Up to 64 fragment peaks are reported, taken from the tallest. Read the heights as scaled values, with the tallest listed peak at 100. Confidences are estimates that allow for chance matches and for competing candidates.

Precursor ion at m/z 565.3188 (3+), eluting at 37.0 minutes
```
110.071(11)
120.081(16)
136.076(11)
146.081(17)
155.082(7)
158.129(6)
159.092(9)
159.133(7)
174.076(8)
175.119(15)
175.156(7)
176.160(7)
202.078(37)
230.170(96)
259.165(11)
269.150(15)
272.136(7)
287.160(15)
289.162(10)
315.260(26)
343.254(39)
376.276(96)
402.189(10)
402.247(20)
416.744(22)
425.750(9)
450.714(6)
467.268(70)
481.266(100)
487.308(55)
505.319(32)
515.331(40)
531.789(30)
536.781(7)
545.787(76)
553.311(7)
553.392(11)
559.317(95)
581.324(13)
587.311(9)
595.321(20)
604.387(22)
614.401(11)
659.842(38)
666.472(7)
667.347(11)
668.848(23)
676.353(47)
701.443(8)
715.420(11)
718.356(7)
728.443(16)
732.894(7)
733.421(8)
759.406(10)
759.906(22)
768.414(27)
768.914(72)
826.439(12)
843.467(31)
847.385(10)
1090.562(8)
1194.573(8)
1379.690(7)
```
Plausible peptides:
1. [TMT6plex]-IPIIQEEVEK[TMT6plex] with a calcium ion in place of two protons (+37.947 Da); the site is not settled, good
Measured neutral mass: 1692.935 Da
Annotated peaks:
376.276 y1
505.319 y2
604.387 y3
450.714 y5^2
676.353 y9^2
343.254 b1
553.392 b3
666.472 b4
1090.562 b7
487.308 y2-18
715.420 y4-18
667.347 y9-18^2
315.260 a1
559.317 parent-18^3
230.170 tag ion

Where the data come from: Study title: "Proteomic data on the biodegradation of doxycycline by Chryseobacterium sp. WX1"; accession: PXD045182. The origin of the sample is Chryseobacterium sp. P567. Experimental condition: strain: WX1; material: cells; time: 24 h; medium: doxycycline degradation medium. The digest was prepared with trypsin. MS instrument: Orbitrap Exploris 480 | fragmentation: HCD.